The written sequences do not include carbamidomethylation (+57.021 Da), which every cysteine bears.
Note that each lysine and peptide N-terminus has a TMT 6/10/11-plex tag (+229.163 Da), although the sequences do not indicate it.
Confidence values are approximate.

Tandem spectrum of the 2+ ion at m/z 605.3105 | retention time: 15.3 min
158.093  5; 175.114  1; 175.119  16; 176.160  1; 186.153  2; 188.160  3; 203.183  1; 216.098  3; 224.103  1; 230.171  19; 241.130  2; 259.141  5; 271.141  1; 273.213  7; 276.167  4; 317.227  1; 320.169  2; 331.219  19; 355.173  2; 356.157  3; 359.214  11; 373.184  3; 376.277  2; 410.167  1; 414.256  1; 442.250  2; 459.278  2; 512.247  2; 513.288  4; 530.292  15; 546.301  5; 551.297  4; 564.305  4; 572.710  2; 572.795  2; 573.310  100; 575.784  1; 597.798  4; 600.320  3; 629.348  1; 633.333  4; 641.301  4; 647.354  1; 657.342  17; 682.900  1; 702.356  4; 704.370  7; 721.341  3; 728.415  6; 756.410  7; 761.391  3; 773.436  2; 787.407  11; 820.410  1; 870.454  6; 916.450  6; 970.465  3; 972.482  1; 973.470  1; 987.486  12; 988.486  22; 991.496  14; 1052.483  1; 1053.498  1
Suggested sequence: EM[Oxidation]ASGVNTR
Match probability: 0.99
Mods: oxidation on M2
Calculated mass: 1208.6022 Da
Error: +3.5 ppm
Matched intensity: 65%
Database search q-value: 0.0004
Source protein: V-type proton ATPase 116 kDa subunit a 1 (Atp6v0a1, Q9Z1G4)
Protein positions: 263-271
Species: Mus musculus
Observed mass: 1208.606 Da
Residues whose order the peaks leave open: none
Interpreted peaks:
- 158.093: y1-NH3+
- 175.119: y1+
- 216.098: internal-ASG
- 230.171: intact tag
- 259.141: y2-NH3+
- 271.141: internal-GVN
- 276.167: y2+
- 331.219: a1+
- 359.214: b1+
- 373.184: y3-NH3+
- 442.250: b2-CH4SO+
- 513.288: b3-CH4SO+
- 546.301: y5+
- 573.310: precursor-CH4SO++
- 600.320: b4-CH4SO+
- 633.333: y6+
- 657.342: b5-CH4SO+
- 704.370: y7+
- 721.341: b5+
- 756.410: b6-CH4SO+
- 787.407: y8-CH4SO+
- 820.410: b6+
- 870.454: b7-CH4SO+
- 916.450: b7-H2O+

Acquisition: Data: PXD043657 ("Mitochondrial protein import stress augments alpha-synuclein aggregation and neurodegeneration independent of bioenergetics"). Sample source (organism): Mus musculus. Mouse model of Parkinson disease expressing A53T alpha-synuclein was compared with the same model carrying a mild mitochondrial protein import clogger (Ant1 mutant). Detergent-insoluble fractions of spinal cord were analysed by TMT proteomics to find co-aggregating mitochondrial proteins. Sample details: material: spinal cord, Triton X-100 insoluble fraction; extract: 0.5% Triton X-100 insoluble fraction. Peptides were generated by digestion with trypsin. Acquired on Orbitrap Fusion Lumos.